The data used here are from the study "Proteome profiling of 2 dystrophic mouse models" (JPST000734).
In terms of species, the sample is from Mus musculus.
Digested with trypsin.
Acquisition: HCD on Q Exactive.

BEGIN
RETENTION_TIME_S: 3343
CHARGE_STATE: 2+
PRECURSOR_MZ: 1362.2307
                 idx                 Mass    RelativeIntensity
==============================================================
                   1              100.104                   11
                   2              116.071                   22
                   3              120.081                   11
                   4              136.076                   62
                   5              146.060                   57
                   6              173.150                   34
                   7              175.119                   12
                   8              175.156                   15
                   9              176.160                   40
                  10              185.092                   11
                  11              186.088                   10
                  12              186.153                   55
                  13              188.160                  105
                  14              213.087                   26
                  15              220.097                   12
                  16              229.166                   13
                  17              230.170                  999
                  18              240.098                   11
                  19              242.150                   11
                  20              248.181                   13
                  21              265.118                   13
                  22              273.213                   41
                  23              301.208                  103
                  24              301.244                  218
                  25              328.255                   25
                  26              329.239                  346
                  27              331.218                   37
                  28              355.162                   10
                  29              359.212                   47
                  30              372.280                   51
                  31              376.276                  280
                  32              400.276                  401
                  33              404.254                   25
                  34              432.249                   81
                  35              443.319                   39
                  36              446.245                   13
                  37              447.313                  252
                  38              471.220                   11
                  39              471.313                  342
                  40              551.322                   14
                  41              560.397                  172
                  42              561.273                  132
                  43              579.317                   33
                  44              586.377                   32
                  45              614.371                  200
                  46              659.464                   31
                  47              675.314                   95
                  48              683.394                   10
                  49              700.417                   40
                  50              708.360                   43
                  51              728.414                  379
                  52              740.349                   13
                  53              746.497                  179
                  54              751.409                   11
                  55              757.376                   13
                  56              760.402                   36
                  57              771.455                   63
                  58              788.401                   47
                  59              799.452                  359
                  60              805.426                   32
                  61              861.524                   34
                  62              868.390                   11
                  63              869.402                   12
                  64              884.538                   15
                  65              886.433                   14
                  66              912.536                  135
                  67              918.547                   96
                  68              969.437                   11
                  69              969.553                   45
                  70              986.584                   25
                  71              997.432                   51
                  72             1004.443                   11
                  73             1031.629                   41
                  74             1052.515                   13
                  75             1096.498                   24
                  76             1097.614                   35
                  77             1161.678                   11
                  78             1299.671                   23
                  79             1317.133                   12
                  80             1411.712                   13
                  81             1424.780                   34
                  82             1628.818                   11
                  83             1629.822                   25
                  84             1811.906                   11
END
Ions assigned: y1 at 376.276, y2 at 447.313, y3 at 560.397, y4 at 659.464, y5 at 746.497, y6 at 861.524, y7 at 918.547, y8 at 1031.629, y11 at 1424.780, y15 at 1811.906, b1 at 329.239, b2 at 400.276, b3 at 471.313, b4 at 614.371, b5 at 728.414, b6 at 799.452, b7 at 912.536, b8 at 969.553, b9 at 1097.614, b11 at 1299.671, a1 at 301.244, a2 at 372.280, a3 at 443.319, a4 at 586.377, a5 at 700.417, a6 at 771.455, a7 at 884.538, internal NA at 186.088, internal AIG at 242.150, internal YT at 265.118, imm Y at 136.076, tag ion at 230.170
Matches:
1) [TMT6plex]-VAAE[Methyl]NAIGQSDYTEIGDSVLAK[TMT6plex] | probable, 90%
Molecular formula: C113[13C]8H197N27[15N]2O41; Calculated monoisotopic mass: 2722.4431 Da; Precursor mass error: +1.4 ppm; Explained intensity: 76%; Backbone bonds with an ion: 18 of 21; Species: Mus musculus